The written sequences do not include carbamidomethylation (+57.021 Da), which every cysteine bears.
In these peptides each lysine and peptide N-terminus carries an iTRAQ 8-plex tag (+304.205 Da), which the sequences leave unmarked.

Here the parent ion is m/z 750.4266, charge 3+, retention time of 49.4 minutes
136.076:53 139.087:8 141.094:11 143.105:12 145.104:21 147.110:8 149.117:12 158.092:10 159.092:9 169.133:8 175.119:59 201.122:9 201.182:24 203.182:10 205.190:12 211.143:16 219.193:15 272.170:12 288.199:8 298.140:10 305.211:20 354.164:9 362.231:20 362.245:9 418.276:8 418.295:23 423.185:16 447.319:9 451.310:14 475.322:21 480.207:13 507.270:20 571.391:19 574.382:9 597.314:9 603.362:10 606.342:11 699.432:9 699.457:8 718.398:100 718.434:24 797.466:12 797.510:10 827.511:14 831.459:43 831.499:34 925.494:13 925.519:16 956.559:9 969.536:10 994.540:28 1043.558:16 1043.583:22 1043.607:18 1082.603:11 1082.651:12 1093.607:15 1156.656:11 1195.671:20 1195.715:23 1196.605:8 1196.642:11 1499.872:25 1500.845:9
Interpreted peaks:
175.119	y1 +R
288.199	y2 +L
571.391	y5 +GLL
699.457	y6 +Q
827.511	y7 +Q
956.559	y8 +E
1043.583	y9 +S
1156.656	y10 +L
362.231	b1 +G
475.322	b2 +I
718.398	b4 +QD
831.499	b5 +I
994.540	b6 +Y
1093.607	b7 +V
158.092	y1-NH3
447.319	a2
201.122	LS internal
136.076	immonium Y
305.211	tag ion
Match: GIQDIYVLSEQQGLLLR 99%
Mods: only the fixed ones
Calculated monoisotopic mass: 2248.2734 Da
Explained intensity: 43%
Measured neutral mass: 2248.258 Da
Order taken from the database: Q3-D4, G13-L15

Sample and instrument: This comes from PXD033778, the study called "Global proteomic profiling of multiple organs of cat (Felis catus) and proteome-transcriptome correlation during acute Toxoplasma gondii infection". Sample origin: Felis catus. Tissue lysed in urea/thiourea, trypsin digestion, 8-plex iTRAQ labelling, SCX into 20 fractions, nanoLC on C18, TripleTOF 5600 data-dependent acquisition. Sample details: time: 7 days post-infection. The protease used was trypsin. Measurements were performed with TripleTOF 5600 as the instrument.